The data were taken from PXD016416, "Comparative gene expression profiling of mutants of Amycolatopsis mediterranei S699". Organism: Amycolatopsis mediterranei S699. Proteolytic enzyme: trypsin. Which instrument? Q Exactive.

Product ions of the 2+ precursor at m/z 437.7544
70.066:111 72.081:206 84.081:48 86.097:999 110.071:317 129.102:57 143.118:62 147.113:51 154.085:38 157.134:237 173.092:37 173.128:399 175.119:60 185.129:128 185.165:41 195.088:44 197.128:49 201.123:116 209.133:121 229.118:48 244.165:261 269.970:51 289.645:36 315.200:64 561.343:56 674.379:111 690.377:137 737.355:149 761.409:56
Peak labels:
147.113 y1 +K
244.165 y2 +P
315.200 y3 +A
561.343 y5 +VF
690.377 y6 +E
761.409 y7 +A
185.129 b2 +LA
129.102 y1-H2O
157.134 a2
201.123 int. EV-CO
229.118 int. EV
70.066 Imm-P
72.081 Imm-V
84.081 Imm-K-NH3
86.097 Imm-L/I
Interpretation: LAEVFAPK
Confidence: 99%
Modifications: none; Monoisotopic mass: 873.4960 Da; Intensity explained: 63%; Backbone bonds with an ion: 6 of 7; Species: Amycolatopsis mediterranei